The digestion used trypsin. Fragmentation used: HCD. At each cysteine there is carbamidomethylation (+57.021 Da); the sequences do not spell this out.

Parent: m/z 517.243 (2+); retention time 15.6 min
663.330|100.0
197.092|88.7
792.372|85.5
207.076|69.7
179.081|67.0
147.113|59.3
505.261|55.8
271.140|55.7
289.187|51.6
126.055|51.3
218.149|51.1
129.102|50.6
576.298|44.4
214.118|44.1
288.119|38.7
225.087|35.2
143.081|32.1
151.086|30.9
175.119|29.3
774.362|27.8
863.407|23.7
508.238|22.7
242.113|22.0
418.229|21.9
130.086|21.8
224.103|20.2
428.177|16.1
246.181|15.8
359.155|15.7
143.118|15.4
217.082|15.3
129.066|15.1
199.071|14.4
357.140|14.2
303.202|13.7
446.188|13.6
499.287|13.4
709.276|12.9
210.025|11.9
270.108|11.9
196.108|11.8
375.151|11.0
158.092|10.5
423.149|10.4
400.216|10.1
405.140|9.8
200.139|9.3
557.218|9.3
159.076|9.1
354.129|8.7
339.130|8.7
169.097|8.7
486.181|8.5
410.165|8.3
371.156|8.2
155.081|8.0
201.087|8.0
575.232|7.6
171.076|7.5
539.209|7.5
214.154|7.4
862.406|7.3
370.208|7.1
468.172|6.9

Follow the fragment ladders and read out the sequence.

Precursor (2+) at m/z 517.243: neutral mass 1032.471 Da.

y series read C-terminus first; origin at water plus a proton (19.018):
y1 147.113: +128.095 = K
y2 218.149: +71.036 = A
y3 289.187: +71.038 = A
y4 418.229: +129.042 = E
y5 505.261: +87.032 = S
y6 576.298: +71.037 = A
y7 663.330: +87.032 = S
y8 792.372: +129.042 = E
y9 863.407: +71.035 = A
From: last y ion; to: whole peptide (MH+); difference: 170.07 = Q with the terminal +42.01

The b series goes from the N-terminus, and its starting value is a proton (1.007):
b1 171.076: +170.069 = Q with the terminal +42.01
b2 242.113: +71.037 = A
b3 371.156: +129.043 = E

The spectrum is assigned to [+42.0106]-QAESASEAAK, calculated mass 1032.472 Da.

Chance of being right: 0.99
Fragment ions:
663.330: y7+
792.372: y8+
147.113: y1+
505.261: y5+
289.187: y3+
218.149: y2+
129.102: y1-H2O+
576.298: y6+
214.118: a2+
288.119: int AES
225.087: b2-NH3+
143.081: a1+
774.362: y8-H2O+
863.407: y9+
508.238: precursor-H2O++
242.113: b2+
418.229: y4+
130.086: y1-NH3+
224.103: b2-H2O+
359.155: int AESA
217.082: int ES
199.071: int ES-H2O
270.108: int AES-H2O
375.151: int ESAS
400.216: y4-H2O+
200.139: y2-H2O+
159.076: int SA
354.129: b3-NH3+
371.156: b3+
201.087: int AE
171.076: b1+